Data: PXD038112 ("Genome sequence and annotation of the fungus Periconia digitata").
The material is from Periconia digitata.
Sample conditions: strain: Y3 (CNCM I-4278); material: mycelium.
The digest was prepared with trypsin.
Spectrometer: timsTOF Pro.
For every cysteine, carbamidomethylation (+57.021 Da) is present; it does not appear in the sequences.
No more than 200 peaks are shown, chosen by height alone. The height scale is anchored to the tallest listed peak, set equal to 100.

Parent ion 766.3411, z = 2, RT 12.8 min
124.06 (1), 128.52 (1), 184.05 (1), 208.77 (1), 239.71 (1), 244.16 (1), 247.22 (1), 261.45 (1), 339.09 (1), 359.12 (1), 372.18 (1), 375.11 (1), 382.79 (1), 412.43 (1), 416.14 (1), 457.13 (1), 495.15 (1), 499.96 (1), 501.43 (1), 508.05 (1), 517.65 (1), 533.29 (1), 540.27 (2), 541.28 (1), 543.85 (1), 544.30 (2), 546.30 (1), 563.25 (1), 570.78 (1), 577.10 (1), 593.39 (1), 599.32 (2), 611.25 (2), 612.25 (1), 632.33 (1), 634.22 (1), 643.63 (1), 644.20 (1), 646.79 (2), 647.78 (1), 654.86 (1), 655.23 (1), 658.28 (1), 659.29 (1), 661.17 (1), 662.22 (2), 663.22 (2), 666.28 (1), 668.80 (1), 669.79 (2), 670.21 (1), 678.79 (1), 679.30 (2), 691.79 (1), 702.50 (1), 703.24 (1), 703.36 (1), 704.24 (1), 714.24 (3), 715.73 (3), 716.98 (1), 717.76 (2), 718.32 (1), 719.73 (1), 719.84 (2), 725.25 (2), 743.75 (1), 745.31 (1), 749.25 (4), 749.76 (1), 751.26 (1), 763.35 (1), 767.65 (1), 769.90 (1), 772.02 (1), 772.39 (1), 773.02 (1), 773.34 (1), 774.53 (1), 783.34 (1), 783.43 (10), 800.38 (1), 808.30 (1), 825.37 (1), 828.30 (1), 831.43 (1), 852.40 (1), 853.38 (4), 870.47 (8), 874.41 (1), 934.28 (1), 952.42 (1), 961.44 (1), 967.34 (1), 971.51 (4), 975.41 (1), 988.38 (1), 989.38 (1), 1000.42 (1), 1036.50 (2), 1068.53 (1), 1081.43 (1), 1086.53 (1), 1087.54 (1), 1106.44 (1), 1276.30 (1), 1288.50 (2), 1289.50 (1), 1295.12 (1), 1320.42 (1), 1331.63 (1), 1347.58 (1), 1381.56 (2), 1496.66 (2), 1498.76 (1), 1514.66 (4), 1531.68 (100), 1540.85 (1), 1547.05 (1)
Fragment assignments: 244.16 y2 | 544.30 y6 | 783.43 y9 | 870.47 y10 | 971.51 y11 | 1086.53 y12 | 375.11 b4 | 662.22 b7 | 749.25 b8 | 988.38 b11 | 1288.50 b15 | 1068.53 y12-H2O | 570.78 y13-NH3^2 | 644.20 b7-H2O | 828.30 b9-H2O | 634.22 a7 | 1531.68 parent | 663.22 b7 M+1 | 989.38 b11 M+1 | 1087.54 y12 M+1 | 1289.50 b15 M+1
Leading candidate: SN[Deamidated]GDADTSPAASGGVPK
Assignment confidence: 85%
Modifications: deamidation on N2
Chemical formula: C61H98N18O28
Calculated monoisotopic mass: 1530.6798 Da
Mass error: -7.9 ppm
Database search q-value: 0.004
Species: Periconia digitata
Measured neutral mass: 1530.668 Da